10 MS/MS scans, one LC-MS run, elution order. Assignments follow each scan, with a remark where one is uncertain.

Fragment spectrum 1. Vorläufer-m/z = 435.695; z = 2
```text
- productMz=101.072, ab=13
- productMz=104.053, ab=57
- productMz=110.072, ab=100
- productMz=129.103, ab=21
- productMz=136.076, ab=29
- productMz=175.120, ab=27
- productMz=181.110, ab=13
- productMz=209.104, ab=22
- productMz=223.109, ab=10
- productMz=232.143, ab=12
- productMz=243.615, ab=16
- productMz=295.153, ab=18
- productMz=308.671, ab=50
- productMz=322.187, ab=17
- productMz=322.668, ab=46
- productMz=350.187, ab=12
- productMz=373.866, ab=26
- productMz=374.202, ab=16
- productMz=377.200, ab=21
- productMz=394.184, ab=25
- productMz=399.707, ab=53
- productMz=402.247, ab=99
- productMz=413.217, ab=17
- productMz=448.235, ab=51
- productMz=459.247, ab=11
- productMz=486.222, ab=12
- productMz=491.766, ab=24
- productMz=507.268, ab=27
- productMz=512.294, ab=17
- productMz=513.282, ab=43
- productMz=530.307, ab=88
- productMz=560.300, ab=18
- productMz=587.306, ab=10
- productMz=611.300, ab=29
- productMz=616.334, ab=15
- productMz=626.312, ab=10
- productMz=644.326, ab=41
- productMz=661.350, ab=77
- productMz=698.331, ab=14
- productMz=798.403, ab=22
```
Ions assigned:
175.120  y(1) +R
377.200  y(3) +MA
448.235  y(4) +A
611.300  y(5) +Y
698.331  y(6) +S
104.053  immonium M
136.076  immonium Y
Rank 1: DGSYAMAR
Probability correct: 99%
Competing matches: n/a
Modified residues: none
Chemical formula: C35H55N11O13S
Backbone bonds with an ion: 5 of 7

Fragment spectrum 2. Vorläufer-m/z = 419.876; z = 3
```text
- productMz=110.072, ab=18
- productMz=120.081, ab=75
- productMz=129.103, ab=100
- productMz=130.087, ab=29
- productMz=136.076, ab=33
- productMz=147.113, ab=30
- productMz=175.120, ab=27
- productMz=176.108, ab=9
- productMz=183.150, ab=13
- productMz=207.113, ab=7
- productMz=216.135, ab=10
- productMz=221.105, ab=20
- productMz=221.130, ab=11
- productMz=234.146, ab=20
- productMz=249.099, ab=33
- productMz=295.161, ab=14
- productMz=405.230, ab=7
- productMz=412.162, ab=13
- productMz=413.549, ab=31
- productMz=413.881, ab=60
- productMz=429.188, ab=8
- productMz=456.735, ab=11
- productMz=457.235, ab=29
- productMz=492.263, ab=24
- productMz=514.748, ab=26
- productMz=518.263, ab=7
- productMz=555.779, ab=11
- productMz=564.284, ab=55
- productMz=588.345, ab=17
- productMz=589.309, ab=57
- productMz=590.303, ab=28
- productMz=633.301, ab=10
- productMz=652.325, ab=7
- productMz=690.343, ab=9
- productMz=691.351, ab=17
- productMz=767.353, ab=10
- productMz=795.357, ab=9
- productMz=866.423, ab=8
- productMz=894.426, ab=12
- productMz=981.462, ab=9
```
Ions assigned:
175.120  y(1) +R
405.230  y(3) +VM
492.263  y(4) +S
589.309  y(5) +P
295.161  y(5)^2+
249.099  b(2) +[-17.0265]-QH
412.162  b(3) +Y
221.105  a(2)
518.263  internal YEKP
110.072  immonium H
136.076  immonium Y
Rank 1: [-17.0265]-QHYEKPSVMR
Probability correct: 99%
Competing matches: n/a
Modified residues: cyclisation to pyroglutamate on the N-terminus
Chemical formula: C55H84N16O16S
Backbone bonds with an ion: 6 of 9

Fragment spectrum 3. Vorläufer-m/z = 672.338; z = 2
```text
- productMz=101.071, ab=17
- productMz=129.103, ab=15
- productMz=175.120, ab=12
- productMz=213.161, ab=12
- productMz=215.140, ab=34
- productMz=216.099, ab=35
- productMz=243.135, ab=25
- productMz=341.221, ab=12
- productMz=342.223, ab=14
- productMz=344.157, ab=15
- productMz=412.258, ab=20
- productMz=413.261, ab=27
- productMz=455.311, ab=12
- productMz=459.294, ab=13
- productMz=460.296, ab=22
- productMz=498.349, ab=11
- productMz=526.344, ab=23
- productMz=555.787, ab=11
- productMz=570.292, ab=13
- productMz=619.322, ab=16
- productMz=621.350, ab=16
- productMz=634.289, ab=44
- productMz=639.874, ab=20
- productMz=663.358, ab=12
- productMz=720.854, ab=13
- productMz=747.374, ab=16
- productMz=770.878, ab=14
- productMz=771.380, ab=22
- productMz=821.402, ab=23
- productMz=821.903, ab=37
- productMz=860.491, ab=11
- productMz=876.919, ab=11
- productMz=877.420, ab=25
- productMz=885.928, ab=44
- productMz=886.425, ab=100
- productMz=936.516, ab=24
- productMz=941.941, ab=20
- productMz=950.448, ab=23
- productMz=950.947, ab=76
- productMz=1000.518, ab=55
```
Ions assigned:
634.289  y(5)
747.374  y(6) +L
1000.518  y(9) +PGV
216.099  b(2) +SQ
344.157  b(3) +Q
129.103  y(1)-H2O
570.292  y(5)-CH4SO
936.516  y(9)-CH4SO
555.787  y(10)-H2O^2+
101.071  immonium Q
Rank 1: SQQPGVLPENM[+15.9949]K
Probability correct: 90%
Competing matches: n/a
Modified residues: oxidation on M11
Chemical formula: C56H94N16O20S
Backbone bonds with an ion: 4 of 11

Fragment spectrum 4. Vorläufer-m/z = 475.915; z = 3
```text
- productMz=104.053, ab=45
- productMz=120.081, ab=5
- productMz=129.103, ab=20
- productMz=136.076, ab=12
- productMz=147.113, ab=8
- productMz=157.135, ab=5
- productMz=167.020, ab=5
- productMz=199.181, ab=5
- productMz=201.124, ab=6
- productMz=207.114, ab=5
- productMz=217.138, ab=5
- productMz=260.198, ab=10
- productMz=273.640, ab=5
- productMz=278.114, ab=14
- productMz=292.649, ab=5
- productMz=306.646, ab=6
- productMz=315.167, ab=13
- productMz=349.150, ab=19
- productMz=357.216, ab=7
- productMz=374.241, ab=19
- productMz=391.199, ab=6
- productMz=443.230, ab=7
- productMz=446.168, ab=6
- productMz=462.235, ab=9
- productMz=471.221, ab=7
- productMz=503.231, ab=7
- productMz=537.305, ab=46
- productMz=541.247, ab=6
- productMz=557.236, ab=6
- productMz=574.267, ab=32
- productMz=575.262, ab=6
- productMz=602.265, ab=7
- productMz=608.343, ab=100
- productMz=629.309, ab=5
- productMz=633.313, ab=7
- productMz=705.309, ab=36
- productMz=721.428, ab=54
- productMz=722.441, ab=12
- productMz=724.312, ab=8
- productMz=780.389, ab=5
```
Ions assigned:
147.113  y(1) +K
260.198  y(2) +L
374.241  y(3) +N
537.305  y(4) +Y
608.343  y(5) +A
721.428  y(6) +L
503.231  b(4)
574.267  b(5) +A
705.309  b(6) +M
129.103  y(1)-H2O
357.216  y(3)-NH3
557.236  b(5)-NH3
575.262  b(10)-NH3^2+
278.114  internal YN
349.150  internal AYN
391.199  internal YNL
443.230  internal KQDA
462.235  internal LAYN
104.053  immonium M
136.076  immonium Y
Rank 1: MKQDAMLAYNLK
Probability correct: 99%
Competing matches: n/a
Modified residues: none
Chemical formula: C62H104N16O18S2
Backbone bonds with an ion: 8 of 11

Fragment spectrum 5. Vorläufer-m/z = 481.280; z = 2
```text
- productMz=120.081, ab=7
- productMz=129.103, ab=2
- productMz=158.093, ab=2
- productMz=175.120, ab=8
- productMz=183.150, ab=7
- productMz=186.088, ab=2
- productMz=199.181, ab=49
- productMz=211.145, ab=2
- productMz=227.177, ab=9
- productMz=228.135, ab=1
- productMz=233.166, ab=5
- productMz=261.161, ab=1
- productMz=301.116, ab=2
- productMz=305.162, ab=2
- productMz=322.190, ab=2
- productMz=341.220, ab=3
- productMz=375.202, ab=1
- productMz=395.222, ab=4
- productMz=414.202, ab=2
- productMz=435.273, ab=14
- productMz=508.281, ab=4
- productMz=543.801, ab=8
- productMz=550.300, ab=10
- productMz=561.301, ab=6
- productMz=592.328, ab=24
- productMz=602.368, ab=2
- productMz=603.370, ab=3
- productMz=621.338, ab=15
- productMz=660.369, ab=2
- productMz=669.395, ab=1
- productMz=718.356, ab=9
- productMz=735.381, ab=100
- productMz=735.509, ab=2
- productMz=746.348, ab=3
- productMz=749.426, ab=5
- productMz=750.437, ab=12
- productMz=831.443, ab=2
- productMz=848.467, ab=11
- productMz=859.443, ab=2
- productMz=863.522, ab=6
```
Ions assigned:
175.120  y(1) +R
322.190  y(2) +F
435.273  y(3) +L
550.300  y(4) +D
621.338  y(5) +A
735.381  y(6) +N
848.467  y(7) +I
227.177  b(2) +LI
341.220  b(3) +N
158.093  y(1)-NH3
305.162  y(2)-NH3
718.356  y(6)-NH3
831.443  y(7)-NH3
199.181  a(2)
186.088  internal NA
228.135  internal IN
233.166  internal LF-CO
261.161  internal LF
301.116  internal NAD
414.202  internal INAD
120.081  immonium F
Rank 1: LINADLFR
Probability correct: 99%
Competing matches: n/a
Modified residues: none
Chemical formula: C44H72N12O12
Backbone bonds with an ion: 7 of 7

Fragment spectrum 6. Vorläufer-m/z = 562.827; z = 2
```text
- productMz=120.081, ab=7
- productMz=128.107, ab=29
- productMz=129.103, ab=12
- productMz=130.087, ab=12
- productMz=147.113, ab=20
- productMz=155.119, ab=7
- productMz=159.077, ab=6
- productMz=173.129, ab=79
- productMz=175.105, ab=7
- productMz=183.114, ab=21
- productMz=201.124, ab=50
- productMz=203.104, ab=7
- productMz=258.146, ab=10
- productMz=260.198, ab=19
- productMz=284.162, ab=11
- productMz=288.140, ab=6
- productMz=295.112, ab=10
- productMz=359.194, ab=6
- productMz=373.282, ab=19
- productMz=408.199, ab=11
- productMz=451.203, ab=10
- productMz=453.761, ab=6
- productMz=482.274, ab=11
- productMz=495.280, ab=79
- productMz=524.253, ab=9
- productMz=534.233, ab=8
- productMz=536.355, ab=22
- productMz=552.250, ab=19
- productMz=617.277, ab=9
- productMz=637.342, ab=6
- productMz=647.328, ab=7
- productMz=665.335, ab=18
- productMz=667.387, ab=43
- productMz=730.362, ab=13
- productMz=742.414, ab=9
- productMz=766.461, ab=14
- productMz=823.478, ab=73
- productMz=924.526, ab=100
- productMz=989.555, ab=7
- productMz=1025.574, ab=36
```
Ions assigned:
147.113  y(1) +K
260.198  y(2) +L
373.282  y(3) +I
667.387  y(5) +MY
766.461  y(6) +V
823.478  y(7) +G
924.526  y(8) +T
1025.574  y(9) +T
201.124  b(2) +VT
359.194  b(4) +TG
129.103  y(1)-H2O
130.087  y(1)-NH3
453.761  y(8)-H2O^2+
183.114  b(2)-H2O
284.162  b(3)-H2O
173.129  a(2)
159.077  internal TG
203.104  internal TT
258.146  internal TGV
288.140  internal GVM
295.112  internal MY
408.199  internal MYI
451.203  internal GVMY
Rank 1: VTTGVMYILK
Probability correct: 99%
Competing matches: n/a
Modified residues: none
Chemical formula: C52H89N11O14S
Backbone bonds with an ion: 8 of 9

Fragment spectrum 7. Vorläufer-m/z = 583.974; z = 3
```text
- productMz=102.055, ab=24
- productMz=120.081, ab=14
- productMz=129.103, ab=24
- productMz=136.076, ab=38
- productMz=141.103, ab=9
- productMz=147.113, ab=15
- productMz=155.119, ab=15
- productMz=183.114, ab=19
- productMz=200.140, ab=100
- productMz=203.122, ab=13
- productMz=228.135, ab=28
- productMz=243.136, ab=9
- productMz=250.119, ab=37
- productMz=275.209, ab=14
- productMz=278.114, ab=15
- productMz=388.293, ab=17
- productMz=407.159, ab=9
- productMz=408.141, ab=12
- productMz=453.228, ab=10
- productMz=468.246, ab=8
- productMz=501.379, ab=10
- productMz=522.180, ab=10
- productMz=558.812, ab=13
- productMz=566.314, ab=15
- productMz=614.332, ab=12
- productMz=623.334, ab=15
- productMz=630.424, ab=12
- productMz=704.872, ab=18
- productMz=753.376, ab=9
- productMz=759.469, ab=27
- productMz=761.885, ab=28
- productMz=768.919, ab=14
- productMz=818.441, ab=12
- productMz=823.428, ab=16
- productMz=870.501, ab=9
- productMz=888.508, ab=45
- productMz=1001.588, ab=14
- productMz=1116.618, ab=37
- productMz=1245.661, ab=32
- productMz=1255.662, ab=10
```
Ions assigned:
147.113  y(1) +K
275.209  y(2) +K
388.293  y(3) +L
501.379  y(4) +I
630.424  y(5) +E
759.469  y(6) +E
888.508  y(7) +E
1001.588  y(8) +I
1116.618  y(9) +D
558.812  y(9)^2+
1245.661  y(10) +E
623.334  y(10)^2+
704.872  y(11)^2+ +Y
761.885  y(12)^2+ +N
228.135  b(2) +NL
129.103  y(1)-H2O
870.501  y(7)-H2O
614.332  y(10)-H2O^2+
753.376  y(12)-NH3^2+
200.140  a(2)
243.136  internal IE
250.119  internal NY-CO
278.114  internal NY
407.159  internal NYE
408.141  internal YED
102.055  immonium E
136.076  immonium Y
Rank 1: NLNYEDIEEEILKK
Probability correct: 99%
Competing matches: n/a
Modified residues: none
Chemical formula: C77H124N18O28
Backbone bonds with an ion: 12 of 13

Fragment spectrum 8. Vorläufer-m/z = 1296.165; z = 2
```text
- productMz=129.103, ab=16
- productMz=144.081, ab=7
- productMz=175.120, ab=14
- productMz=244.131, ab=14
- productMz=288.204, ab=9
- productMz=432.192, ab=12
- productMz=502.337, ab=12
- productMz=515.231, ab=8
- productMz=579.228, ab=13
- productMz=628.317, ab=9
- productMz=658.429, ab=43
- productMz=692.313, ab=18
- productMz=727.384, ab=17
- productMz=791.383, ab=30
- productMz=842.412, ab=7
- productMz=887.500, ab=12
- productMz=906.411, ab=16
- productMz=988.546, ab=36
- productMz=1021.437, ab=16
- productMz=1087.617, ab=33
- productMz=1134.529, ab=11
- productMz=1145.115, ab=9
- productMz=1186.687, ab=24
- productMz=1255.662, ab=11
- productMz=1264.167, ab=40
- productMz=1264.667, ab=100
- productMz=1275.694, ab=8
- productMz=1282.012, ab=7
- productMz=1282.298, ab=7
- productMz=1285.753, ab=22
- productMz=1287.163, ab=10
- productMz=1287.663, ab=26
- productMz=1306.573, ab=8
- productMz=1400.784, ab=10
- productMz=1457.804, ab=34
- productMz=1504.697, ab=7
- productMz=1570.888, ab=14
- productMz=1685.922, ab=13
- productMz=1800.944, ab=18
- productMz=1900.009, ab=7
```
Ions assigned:
175.120  y(1) +R
288.204  y(2) +L
502.337  y(4) +TI
658.429  y(6) +GV
887.500  y(8) +ND
988.546  y(9) +T
1087.617  y(10) +V
1186.687  y(11) +V
1285.753  y(12) +V
1400.784  y(13) +D
1457.804  y(14) +G
1570.888  y(15) +L
1685.922  y(16) +D
1800.944  y(17) +D
1900.009  y(18) +V
432.192  b(4)
579.228  b(5) +M[+15.9949]
692.313  b(6) +L
791.383  b(7) +V
906.411  b(8) +D
1021.437  b(9) +D
1134.529  b(10) +L
1306.573  b(12) +GD
1504.697  b(14) +VV
515.231  b(5)-CH4SO
628.317  b(6)-CH4SO
727.384  b(7)-CH4SO
842.412  b(8)-CH4SO
1264.167  parent-CH4SO^2+
1287.163  parent-H2O^2+
244.131  internal DK
1264.667  parent-CH4SO^2+ isotope
1287.663  parent-H2O^2+ isotope
Rank 1: GMDKM[+15.9949]LVDDLGDVVVTNDGVTILR
Probability correct: 95%
Competing matches: n/a
Modified residues: oxidation on M5
Chemical formula: C109H187N29O39S2
Backbone bonds with an ion: 17 of 23

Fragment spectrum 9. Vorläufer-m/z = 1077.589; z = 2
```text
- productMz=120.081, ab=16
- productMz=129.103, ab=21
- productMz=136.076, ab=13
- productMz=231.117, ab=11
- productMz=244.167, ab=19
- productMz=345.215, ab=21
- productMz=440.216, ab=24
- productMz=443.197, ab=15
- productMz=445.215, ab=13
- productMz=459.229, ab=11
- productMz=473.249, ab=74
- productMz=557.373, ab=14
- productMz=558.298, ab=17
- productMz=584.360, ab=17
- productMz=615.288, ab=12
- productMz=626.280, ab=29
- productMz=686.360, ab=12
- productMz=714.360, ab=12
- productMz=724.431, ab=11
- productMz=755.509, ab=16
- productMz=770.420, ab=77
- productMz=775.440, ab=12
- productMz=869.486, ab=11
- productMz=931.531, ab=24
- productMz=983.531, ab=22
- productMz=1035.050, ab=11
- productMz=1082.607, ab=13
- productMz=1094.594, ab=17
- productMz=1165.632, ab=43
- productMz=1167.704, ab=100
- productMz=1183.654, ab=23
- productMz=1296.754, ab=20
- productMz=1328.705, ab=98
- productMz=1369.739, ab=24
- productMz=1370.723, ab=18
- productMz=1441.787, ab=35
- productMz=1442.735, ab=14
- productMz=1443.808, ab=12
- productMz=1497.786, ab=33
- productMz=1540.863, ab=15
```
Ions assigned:
473.249  y(4)
770.420  y(7) +PTV
869.486  y(8) +V
983.531  y(9) +N
1082.607  y(10) +V
1183.654  y(11) +T
1369.739  y(12) +W
1497.786  y(14) +GA
231.117  b(2) +MV
445.215  b(4) +VD
558.298  b(5) +L
1165.632  y(11)-H2O
Rank 1: MVVDLVGAWTVNVPTVPSNR
Probability correct: 90%
Competing matches: n/a
Modified residues: none
Chemical formula: C96H156N26O28S
Backbone bonds with an ion: 11 of 19
Likely co-fragmented peptide: VKEAIYAGVYAPLNDADFEPDSIVVLVTPK (3+), giving y(2) 244.167, y(3) 345.215, y(5) 557.373, y(7) 755.509, b(7) 775.440, b(9) 931.531, b(10) 1094.594, y(11) 1167.704, y(12) 1296.754, y(13) 1443.808

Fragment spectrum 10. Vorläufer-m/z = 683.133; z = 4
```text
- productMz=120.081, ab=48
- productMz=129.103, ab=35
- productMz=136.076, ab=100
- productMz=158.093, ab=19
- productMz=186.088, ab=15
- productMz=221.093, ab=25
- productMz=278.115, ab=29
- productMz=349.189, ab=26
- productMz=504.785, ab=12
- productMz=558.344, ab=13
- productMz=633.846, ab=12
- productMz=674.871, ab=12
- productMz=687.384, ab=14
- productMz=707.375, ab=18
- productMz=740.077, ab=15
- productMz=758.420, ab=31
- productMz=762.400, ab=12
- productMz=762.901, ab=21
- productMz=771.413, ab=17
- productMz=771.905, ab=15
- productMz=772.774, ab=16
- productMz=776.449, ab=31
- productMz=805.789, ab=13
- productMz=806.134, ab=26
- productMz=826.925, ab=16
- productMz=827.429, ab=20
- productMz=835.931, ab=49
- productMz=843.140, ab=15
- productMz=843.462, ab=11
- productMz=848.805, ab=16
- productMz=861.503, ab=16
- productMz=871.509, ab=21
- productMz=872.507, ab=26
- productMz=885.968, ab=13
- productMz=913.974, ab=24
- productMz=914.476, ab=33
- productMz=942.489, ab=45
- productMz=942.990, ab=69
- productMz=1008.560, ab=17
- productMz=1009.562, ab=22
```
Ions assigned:
772.774  y(20)^3+
805.789  y(21)^3+ +V
848.805  y(22)^3+ +E
186.088  b(2) +NA
129.103  y(1)-H2O
158.093  a(2)
Rank 1: NAEVVDEIKDITELLKDTESKVLK
Probability correct: 60%
Competing matches: n/a

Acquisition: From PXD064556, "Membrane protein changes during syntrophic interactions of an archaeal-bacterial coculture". Species listed for the study: Nitratidesulfovibrio vulgaris str. Hildenborough and Methanococcus maripaludis S2. Experimental condition: material: whole cells; medium: CCMA medium, anaerobic, 37 °C; time: stationary phase. The digest was prepared with trypsin. The fragmentation method was HCD, and the measurements were made on Orbitrap Exploris 480.